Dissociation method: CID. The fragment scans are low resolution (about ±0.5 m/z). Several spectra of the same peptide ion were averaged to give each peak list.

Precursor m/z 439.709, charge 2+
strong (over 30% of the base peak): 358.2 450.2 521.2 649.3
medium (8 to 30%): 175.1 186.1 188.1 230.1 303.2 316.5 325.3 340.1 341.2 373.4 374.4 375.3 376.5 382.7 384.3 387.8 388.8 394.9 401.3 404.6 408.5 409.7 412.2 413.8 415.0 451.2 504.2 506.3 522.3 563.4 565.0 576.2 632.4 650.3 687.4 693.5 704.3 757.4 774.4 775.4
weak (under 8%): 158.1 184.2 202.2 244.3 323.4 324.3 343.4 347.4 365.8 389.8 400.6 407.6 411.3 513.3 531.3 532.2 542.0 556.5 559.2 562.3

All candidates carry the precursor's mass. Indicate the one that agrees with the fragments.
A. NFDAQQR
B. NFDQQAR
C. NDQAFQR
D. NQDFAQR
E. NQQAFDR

C, i.e. NDQAFQR. Matched b and y ions per candidate: 5 for A, 4 for B, 11 for C, 8 for D and 3 for E.

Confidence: confident
Marked peaks: 158.1: y1-NH3, 175.1: y1, 202.2: a2, 230.1: b2, 303.2: y2, 325.3: y5 2+, 340.1: b3-H2O, 358.2: b3, 382.7: y6 2+, 450.2: y3, 451.2: y3 isotope, 504.2: y4-NH3, 521.2: y4, 522.3: y4 isotope, 559.2: b5-NH3, 576.2: b5, 649.3: y5, 650.3: y5 isotope, 704.3: b6